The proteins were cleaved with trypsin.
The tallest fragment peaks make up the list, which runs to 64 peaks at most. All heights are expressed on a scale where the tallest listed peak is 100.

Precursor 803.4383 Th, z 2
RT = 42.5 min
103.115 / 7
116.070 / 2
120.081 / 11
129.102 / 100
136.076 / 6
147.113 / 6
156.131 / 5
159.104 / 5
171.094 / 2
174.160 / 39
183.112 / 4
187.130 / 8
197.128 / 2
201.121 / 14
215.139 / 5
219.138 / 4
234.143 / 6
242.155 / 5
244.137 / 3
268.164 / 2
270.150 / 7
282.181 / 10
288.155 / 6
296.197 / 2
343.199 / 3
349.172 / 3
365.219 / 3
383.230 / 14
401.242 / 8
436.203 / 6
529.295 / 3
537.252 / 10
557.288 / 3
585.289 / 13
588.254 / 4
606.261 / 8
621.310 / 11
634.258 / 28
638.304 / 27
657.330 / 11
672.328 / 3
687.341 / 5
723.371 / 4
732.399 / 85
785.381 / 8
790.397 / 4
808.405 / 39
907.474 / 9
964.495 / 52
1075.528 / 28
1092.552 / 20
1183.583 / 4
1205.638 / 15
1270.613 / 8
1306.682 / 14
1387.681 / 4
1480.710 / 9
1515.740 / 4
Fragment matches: 129.10 [y1-H2O]; 147.11 [y1]; 183.11 [b2-H2O]; 201.12 [b2]; 234.14 [y2]; 282.18 [b3-H2O]; 288.16 [int(SVT)]; 343.20 [int(TLQ)]; 349.17 [y3]; 383.23 [b4-H2O]; 401.24 [b4]; 436.20 [y4]; 537.25 [y5]; 638.30 [y6]; 790.40 [y8-H2O]; 808.41 [y8]; 907.47 [y9]; 964.50 [y10]; 1075.53 [y11-NH3]; 1092.55 [y11]; 1205.64 [y12]; 1306.68 [y13]
Peptide call: LSVTLQGVGITTSDSK, 0.99
Theoretical neutral mass: 1604.8621 Da; Error: -0.0 ppm; Explained intensity: 55%; Bond coverage: 13 of 15; Observed mass: 1604.862 Da; Order taken from the database: L1-S2, G9-I10